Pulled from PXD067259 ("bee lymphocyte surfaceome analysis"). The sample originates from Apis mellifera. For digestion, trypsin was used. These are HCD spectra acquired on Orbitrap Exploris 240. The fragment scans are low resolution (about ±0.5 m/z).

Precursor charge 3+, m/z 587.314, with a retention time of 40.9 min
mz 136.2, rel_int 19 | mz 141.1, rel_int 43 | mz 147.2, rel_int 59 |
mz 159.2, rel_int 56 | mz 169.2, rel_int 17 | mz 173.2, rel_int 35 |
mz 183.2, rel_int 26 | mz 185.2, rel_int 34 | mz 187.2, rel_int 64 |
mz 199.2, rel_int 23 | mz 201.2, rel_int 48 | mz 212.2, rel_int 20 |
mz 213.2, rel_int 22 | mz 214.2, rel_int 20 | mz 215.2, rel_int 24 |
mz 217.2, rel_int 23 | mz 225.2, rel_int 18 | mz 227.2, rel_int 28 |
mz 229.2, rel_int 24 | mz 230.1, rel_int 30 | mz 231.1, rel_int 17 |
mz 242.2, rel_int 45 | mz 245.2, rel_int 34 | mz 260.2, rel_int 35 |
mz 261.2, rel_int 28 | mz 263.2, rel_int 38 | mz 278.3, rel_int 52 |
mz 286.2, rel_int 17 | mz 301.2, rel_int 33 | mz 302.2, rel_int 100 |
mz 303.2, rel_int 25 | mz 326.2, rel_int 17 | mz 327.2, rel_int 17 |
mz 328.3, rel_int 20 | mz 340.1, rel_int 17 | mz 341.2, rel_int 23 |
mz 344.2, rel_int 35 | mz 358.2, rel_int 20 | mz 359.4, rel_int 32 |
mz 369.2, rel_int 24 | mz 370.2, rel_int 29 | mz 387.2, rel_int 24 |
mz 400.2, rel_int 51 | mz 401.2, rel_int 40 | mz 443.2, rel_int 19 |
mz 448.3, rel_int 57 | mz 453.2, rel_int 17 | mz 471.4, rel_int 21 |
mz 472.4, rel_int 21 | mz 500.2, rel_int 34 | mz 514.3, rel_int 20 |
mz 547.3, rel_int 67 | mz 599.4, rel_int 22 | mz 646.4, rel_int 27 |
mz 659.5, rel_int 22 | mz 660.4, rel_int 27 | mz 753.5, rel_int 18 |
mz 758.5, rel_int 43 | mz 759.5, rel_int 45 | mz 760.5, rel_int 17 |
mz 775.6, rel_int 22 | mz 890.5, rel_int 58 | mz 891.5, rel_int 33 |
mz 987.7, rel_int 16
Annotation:
y1 +K 147.2
y2 +M 278.3
y4 +GI 448.3
y5 +V 547.3
y6 +V 646.4
y7 +E 775.6
y8 +D 890.5
b2 +LQ 242.2
b3 +Q 370.2
b4 +T 471.4
b5 +Q 599.4
y2-H2O 260.2
b7-H2O 753.5
y8 iso1 891.5
Top hit: LQQTQATVDEVVGIMK [0.99]
PTMs: none
Formula: C75H130N20O26S
Explained intensity: 27%
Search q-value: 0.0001
Observed mass: 1758.920 Da
Residues the ladder does not order: L1-Q2, A6-V8, G13-I14